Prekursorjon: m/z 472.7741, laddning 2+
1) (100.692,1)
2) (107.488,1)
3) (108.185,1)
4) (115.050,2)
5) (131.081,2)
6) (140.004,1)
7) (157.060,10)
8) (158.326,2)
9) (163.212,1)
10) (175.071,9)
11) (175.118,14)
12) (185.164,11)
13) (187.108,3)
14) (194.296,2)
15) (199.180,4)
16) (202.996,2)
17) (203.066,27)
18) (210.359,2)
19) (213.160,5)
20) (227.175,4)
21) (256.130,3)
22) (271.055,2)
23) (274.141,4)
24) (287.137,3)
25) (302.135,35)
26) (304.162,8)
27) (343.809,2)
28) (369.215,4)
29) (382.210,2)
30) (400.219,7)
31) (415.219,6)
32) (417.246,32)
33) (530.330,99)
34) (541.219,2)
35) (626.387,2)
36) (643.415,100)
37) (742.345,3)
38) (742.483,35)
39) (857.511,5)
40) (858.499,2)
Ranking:
1. SDVIILER - near certain, 99%
Formula: C41H73N11O14
Calculated mass: 943.5338 Da
Share of listed intensity explained: 89%
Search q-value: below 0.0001
Protein match: NADH-quinone oxidoreductase subunit 5 (nqo5, A0A0D8FWJ9)
Organism: Ferrimicrobium acidiphilum
Precursor neutral mass: 943.534 Da
Residues the ladder does not order: none
Peak annotations: 175.071 (a2); 175.118 (y1); 185.164 (int VI-CO); 199.180 (int II-CO); 203.066 (b2); 213.160 (int VI); 227.175 (int II); 274.141 (a3); 287.137 (y2-NH3); 302.135 (b3); 304.162 (y2); 400.219 (y3-NH3); 415.219 (b4); 417.246 (y3); 530.330 (y4); 626.387 (y5-NH3); 643.415 (y5); 742.483 (y6); 857.511 (y7)

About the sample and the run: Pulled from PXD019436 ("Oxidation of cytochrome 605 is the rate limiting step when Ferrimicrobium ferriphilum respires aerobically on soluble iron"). Taxonomy: Ferrimicrobium acidiphilum DSM 19497. Sample conditions: strain: DSM 19497; material: cells. Peptides were generated by digestion with trypsin. The instrument in this experiment was Orbitrap Fusion; ions were fragmented by HCD.